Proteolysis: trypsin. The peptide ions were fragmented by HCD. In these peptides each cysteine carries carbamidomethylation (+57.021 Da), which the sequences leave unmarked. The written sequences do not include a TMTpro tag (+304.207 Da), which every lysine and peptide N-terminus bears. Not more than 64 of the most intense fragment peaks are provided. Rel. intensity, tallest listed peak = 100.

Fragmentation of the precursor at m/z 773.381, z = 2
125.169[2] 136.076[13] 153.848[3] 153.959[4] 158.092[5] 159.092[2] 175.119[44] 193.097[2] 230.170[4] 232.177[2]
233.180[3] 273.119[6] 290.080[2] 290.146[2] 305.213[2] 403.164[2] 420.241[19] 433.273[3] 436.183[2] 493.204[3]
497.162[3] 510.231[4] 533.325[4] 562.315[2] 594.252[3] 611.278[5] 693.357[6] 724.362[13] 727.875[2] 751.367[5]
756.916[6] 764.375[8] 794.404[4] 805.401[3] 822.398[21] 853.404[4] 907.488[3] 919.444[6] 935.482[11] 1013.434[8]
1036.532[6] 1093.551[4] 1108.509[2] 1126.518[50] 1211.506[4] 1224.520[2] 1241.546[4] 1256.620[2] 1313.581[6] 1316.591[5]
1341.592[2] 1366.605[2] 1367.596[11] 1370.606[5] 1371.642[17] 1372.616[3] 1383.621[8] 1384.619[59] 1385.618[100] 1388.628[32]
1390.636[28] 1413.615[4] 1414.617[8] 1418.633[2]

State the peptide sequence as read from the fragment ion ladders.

Taking the precursor at m/z 773.381 with its charge of 2+, we get a neutral mass of 1544.747 Da.

y ions read from the C-terminal end; the starting point is water plus a proton (19.018):
y1 175.119: +156.101 = R
y2 290.146: +115.027 = D
y4 510.231: +220.085 = a mass that would fit G + Y
y5 611.278: +101.047 = T
y6 724.362: +113.084 = L/I
y7 853.404: +129.042 = E
y8 1013.434: +160.030 = C(+57.02)
y9 1126.518: +113.084 = L/I
Delta (MH+ - last y): 419.24 = D with the terminal +304.21

b series (read from the N-terminus; start 1.007, a proton):
b1 420.241: +419.234 = D with the terminal +304.21
b2 533.325: +113.084 = L/I
b3 693.357: +160.032 = C(+57.02)
b4 822.398: +129.041 = E
b5 935.482: +113.084 = L/I
b6 1036.532: +101.050 = T
b7 1093.551: +57.019 = G
b8 1256.620: +163.069 = Y
b9 1371.642: +115.022 = D
From the final b ion to the full peptide (MH+, water subtracted): 156.10 = R

So the match is DLCEITGYDR, and its mass works out to 1544.747 Da. The masses do not tell L from I, so that choice is not read from the ladders.

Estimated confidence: 0.99
Matched peaks:
y9: 1126.518
y1: 175.119
b4: 822.398
b1: 420.241
b9: 1371.642
immonium Y: 136.076
y6: 724.362
b5: 935.482
precursor-18^2: 764.375
y8: 1013.434
b6: 1036.532
y2-17: 273.119
b3: 693.357
y5: 611.278
y1-17: 158.092
y7: 853.404
b2: 533.325
b7: 1093.551
y4: 510.231
a4: 794.404
y4-17: 493.204
y5-17: 594.252
a5: 907.488
y2: 290.146
CE internal: 290.080
b8: 1256.620
y3-17: 436.183
LCE internal: 403.164
whole tag: 305.213
y9-18: 1108.509